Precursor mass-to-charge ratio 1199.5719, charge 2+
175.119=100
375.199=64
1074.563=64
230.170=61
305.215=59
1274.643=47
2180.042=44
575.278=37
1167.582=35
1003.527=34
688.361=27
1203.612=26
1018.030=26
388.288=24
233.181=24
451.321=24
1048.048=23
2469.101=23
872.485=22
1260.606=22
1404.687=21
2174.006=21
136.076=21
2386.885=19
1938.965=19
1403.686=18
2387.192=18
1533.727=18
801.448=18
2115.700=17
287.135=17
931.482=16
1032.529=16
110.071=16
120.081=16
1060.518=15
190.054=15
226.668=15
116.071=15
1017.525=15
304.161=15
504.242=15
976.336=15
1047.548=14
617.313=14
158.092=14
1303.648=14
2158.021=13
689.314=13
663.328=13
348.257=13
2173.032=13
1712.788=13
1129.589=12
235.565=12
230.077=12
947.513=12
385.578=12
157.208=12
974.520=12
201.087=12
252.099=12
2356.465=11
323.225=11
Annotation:
  175.119 y1
  304.161 y2
  375.199 y3
  504.242 y4
  575.278 y5
  688.361 y6
  801.448 y7
  872.485 y8
  1003.527 y9
  1074.563 y10
  1203.612 y11
  1274.643 y12
  1403.686 y13
  1047.548 y17++
  190.054 b1
  158.092 y1-NH3
  287.135 y2-NH3
  931.482 b6-CH4SO
  1060.518 b7-CH4SO
  1260.606 b9-CH4SO
  689.314 b10-H2O++
  1533.727 b12-CH4SO
  1167.582 precursor-CH4SO++
  305.215 tag ion
  1048.048 y17++ iso1
  1404.687 y13 iso1
Candidate peptides:
  (ac)-M(ox)DNSGK(tmtpro)EAEAMALLAEAER, very strong, 99%
Chemical formula: C92[13C]7H165N25[15N]2O37S2; Error: -7.7 ppm; Cleavages seen: 15 of 18; Protein: Alpha-soluble NSF attachment protein (NAPA, P54920); Residues: 1-19; Neutral mass: 2397.129 Da; Order not fixed by the main ion series: N3-K6

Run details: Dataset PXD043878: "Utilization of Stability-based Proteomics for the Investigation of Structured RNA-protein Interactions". Species of origin: Homo sapiens. Sample details: strain: LNCaP; material: nuclear lysate. Digestion: trypsin. Instrument: Orbitrap Exploris 480 (fragmentation by HCD).